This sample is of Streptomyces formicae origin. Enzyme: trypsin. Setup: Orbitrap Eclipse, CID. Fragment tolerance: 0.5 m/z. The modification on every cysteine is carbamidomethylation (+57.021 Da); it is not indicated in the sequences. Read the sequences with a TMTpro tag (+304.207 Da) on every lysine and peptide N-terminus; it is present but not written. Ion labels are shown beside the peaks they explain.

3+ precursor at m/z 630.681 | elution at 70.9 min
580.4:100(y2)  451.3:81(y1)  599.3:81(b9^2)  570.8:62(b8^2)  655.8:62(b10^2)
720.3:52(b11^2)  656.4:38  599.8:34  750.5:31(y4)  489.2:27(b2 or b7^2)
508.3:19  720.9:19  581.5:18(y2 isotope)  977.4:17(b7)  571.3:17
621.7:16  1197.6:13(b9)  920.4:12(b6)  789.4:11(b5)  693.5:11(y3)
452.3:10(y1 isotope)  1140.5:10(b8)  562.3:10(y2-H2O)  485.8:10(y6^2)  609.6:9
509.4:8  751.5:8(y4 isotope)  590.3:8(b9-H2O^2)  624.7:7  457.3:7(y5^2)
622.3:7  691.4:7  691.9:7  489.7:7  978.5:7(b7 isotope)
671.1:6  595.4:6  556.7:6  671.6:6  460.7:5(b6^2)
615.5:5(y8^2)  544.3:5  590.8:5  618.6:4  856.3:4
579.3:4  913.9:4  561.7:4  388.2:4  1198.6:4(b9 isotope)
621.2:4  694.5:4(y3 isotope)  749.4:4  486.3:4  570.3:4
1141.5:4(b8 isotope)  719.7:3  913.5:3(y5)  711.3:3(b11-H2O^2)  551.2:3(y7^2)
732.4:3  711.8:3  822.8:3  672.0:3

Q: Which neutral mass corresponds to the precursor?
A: A neutral mass of 1889.021 Da follows from (m/z − 1.00728) × 3.

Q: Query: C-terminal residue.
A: Lysine (K).

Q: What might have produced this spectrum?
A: LADGQMGYGLEK
Match probability: 0.99

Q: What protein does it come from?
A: Multicopper oxidase (KY5_7054, A0A291QKH4), residues 78 to 89 (shared; other genes: 1).

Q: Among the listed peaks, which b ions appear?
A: b5, b6, b7, b8, b9, b10 and b11.